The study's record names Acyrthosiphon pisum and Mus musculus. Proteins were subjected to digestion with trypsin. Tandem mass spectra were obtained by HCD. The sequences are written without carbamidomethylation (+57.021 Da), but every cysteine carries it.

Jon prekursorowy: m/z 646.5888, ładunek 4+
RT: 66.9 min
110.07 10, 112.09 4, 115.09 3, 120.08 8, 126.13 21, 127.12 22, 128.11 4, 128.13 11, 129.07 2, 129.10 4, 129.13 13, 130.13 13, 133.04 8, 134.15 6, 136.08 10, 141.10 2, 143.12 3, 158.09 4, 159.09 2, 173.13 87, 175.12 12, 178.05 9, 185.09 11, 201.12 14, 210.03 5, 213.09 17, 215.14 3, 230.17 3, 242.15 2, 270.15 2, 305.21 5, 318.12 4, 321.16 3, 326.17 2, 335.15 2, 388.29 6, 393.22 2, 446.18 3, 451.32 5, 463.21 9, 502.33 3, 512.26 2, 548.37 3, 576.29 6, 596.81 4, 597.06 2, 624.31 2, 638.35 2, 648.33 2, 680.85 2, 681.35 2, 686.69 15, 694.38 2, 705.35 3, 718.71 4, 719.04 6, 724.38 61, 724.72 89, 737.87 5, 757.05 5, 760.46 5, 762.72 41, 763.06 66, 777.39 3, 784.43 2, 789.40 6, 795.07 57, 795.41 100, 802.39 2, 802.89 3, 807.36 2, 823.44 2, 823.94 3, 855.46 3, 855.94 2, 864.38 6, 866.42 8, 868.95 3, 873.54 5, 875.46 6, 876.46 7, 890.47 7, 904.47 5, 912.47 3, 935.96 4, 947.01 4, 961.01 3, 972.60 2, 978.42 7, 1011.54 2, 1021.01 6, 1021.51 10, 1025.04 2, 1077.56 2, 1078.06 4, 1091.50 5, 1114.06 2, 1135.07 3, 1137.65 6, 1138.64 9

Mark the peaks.
175.12 → y1 +R
335.15 → y2 +C
463.21 → y3 +Q
576.29 → y4 +I
807.36 → y6 +CA
864.38 → y7 +G
978.42 → y8 +N
1091.50 → y9 +I
624.31 → y10^2+ +R
680.85 → y11^2+ +I
737.87 → y12^2+ +N
802.39 → y13^2+ +E
866.42 → y14^2+ +Q
686.69 → y17^3+ +GLR
724.38 → y18^3+ +L
762.72 → y19^3+ +D
795.07 → y20^3+ +P
201.12 → b2 +SL
158.09 → y1-NH3
318.12 → y2-NH3
446.18 → y3-NH3
935.96 → y15-NH3^2+
1021.01 → y17-NH3^2+
1077.56 → y18-NH3^2+
1135.07 → y19-NH3^2+
173.13 → a2
326.17 → LPD internal
112.09 → immonium R-NH3
133.04 → immonium C(cam)
681.35 → y11^2+ isotope
724.72 → y18^3+ isotope
763.06 → y19^3+ isotope
795.41 → y20^3+ isotope
802.89 → y13^2+ isotope
1021.51 → y17-NH3^2+ isotope
1078.06 → y18-NH3^2+ isotope

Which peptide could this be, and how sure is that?
SLPDLGLRQENIRINGCAIQCR (99%)

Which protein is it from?
Pyruvate carboxylase, mitochondrial (Pc, Q05920, Mus musculus), residues 356 to 377 (shared; other genes: 1).

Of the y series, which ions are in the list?
y1, y2, y3, y4, y6, y7, y8, y9, y10, y11, y12, y13, y14, y17, y18, y19 and y20.

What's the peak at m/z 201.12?
m/z 201.12 is assigned as b2, that is, the first 2 residues (SL), charge 1+.